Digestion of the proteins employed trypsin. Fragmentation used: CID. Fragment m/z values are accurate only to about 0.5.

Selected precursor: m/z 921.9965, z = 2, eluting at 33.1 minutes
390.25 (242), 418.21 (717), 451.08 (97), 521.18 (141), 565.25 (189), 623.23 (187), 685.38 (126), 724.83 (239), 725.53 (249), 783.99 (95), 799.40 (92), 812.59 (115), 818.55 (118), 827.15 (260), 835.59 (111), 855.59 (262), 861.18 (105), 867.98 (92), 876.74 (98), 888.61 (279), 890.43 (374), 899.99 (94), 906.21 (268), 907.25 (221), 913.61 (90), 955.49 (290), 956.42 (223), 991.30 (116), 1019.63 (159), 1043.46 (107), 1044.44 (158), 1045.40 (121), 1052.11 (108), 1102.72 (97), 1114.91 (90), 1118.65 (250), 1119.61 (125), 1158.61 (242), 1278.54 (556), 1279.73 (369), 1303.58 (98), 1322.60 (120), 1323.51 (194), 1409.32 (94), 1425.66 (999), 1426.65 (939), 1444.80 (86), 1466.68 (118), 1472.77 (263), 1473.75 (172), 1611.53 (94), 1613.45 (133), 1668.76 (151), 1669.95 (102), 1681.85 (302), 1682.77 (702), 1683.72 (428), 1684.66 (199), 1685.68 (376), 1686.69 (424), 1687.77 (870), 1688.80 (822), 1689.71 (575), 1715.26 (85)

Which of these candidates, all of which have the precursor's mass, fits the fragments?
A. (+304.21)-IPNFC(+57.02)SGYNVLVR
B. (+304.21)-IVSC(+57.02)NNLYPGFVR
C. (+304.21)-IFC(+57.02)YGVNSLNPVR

The answer is C, (+304.21)-IFC(+57.02)YGVNSLNPVR. Matched b and y ions stand at 4 for A, 3 for B and 14 for C.

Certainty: 0.99
Peak annotations: a(1) = 390.25, b(1) = 418.21, b(2) = 565.25, y(6) = 685.38, b(3) = 725.53, y(7) = 799.40, b(4) = 888.61, y(9) = 955.49, y(9) M+1 = 956.42, b(6) = 1044.44, b(6) M+1 = 1045.40, y(10) = 1118.65, y(10) M+1 = 1119.61, b(7) = 1158.61, y(11) = 1278.54, y(11) M+1 = 1279.73, y(12) = 1425.66, y(12) M+1 = 1426.65, a(10) = 1444.80, b(10) = 1472.77, b(10) M+1 = 1473.75, b(12) = 1668.76, b(12) M+1 = 1669.95